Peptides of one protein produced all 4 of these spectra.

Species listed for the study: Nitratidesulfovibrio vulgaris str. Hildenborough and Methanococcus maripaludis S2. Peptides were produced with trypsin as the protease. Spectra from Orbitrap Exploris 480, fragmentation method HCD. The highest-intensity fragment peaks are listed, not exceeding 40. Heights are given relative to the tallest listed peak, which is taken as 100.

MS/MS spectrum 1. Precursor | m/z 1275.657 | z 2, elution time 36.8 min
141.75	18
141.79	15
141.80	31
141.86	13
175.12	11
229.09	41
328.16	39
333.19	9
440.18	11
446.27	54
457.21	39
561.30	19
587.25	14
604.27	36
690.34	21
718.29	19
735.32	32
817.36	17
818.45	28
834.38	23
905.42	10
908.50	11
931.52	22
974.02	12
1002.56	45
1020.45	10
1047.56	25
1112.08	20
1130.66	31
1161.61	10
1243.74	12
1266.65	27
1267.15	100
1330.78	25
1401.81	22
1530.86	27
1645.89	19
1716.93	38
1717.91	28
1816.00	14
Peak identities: 175.12 = y1 +R; 333.19 = y3 +AS; 446.27 = y4 +L; 561.30 = y5 +D; 690.34 = y6 +E; 818.45 = y7 +K; 931.52 = y8 +L; 1002.56 = y9 +A; 1130.66 = y10 +K; 1243.74 = y11 +L; 1330.78 = y12 +S; 1401.81 = y13 +A; 1530.86 = y14 +E; 1645.89 = y15 +D; 1716.93 = y16 +A; 1816.00 = y17 +V; 908.50 = y17^2+; 974.02 = y18^2+ +M; 1047.56 = y19^2+ +F; 1112.08 = y20^2+ +E; 1161.61 = y21^2+ +V; 229.09 = b2 +NN; 328.16 = b3 +V; 457.21 = b4 +E; 604.27 = b5 +F; 735.32 = b6 +M; 834.38 = b7 +V; 905.42 = b8 +A; 1020.45 = b9 +D; 440.18 = b4-17; 587.25 = b5-17; 718.29 = b6-17; 817.36 = b7-17; 1266.65 = parent-18^2+; 1267.15 = parent-17^2+
ID: NNVEFMVADEASLKALKEDLASR (0.99)

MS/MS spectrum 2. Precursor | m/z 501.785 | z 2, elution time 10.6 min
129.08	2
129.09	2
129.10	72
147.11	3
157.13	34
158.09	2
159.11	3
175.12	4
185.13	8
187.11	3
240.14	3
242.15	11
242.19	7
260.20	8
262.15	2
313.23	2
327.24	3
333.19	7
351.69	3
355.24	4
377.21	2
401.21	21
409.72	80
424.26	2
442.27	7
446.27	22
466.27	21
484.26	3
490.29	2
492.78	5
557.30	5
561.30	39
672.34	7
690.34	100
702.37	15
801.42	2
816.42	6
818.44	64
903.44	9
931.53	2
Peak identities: 175.12 = y1 +R; 262.15 = y2 +S; 333.19 = y3 +A; 446.27 = y4 +L; 561.30 = y5 +D; 690.34 = y6 +E; 818.44 = y7 +K; 409.72 = y7^2+; 931.53 = y8 +L; 466.27 = y8^2+; 185.13 = b2 +AL; 313.23 = b3 +K; 442.27 = b4 +E; 557.30 = b5 +D; 158.09 = y1-17; 672.34 = y6-18; 801.42 = y7-17; 401.21 = y7-17^2+; 424.26 = b4-18; 157.13 = a2; 492.78 = parent-18^2+; 242.19 = int(LK)
ID: ALKEDLASR (0.99)
Probably co-isolated: VSNPDLTEK (2+), giving 147.11 = y1; 187.11 = b2; 377.21 = y3; 490.29 = y4; 702.37 = y6; 816.42 = y7; 903.44 = y8

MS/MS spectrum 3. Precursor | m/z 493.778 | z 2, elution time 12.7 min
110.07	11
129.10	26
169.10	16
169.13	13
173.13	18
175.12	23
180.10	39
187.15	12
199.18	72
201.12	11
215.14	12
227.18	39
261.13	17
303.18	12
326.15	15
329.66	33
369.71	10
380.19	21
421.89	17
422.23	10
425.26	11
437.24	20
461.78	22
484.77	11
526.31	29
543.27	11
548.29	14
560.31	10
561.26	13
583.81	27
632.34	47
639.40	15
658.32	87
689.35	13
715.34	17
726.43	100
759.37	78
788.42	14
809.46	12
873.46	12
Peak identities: 175.12 = y1 +R; 425.26 = y3 +HI; 526.31 = y4 +T; 639.40 = y5 +I; 726.43 = y6 +S; 873.46 = y7 +M[Oxidation]; 437.24 = y7^2+; 261.13 = b2 +LM[Oxidation]; 809.46 = y7-64; 461.78 = parent-64^2+; 484.77 = parent-18^2+; 110.07 = imm. H
ID: LM[Oxidation]SITHIR (0.99)

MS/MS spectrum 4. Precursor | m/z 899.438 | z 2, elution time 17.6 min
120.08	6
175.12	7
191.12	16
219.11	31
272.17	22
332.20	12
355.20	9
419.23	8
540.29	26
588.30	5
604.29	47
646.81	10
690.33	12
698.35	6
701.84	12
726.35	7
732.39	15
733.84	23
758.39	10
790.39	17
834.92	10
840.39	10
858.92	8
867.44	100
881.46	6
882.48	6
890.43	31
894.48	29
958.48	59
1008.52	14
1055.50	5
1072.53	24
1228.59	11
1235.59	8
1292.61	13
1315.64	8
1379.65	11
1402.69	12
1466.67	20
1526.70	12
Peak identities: 175.12 = y1 +R; 604.29 = y5; 732.39 = y6 +K; 958.48 = y8 +PE; 1072.53 = y9 +N; 1235.59 = y10 +Y; 1292.61 = y11 +G; 646.81 = y11^2+; 1379.65 = y12 +S; 690.33 = y12^2+; 1466.67 = y13 +S; 733.84 = y13^2+; 790.39 = y14^2+ +I; 219.11 = b2 +AF; 332.20 = b3 +I; 419.23 = b4 +S; 726.35 = b7 +SGY; 840.39 = b8 +N; 540.29 = y5-64; 894.48 = y8-64; 1008.52 = y9-64; 1055.50 = y9-17; 1315.64 = y12-64; 701.84 = y13-64^2+; 758.39 = y14-64^2+; 191.12 = a2; 698.35 = a7; 867.44 = parent-64^2+; 890.43 = parent-18^2+; 355.20 = int(PEK); 120.08 = imm. F
ID: AFISSGYNPEKPM[Oxidation]ANR (0.99)

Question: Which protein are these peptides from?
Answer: Sulfite reductase, dissimilatory-type subunit beta (dsvB, P45575, Nitratidesulfovibrio vulgaris).

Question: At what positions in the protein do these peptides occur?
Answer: AFISSGYNPEKPMANR (2-17), LMSITHIR (72-79), NNVEFMVADEASLKALKEDLASR (99-121), ALKEDLASR (113-121).

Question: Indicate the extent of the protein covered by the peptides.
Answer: 12%, that is 47 of 381 residues.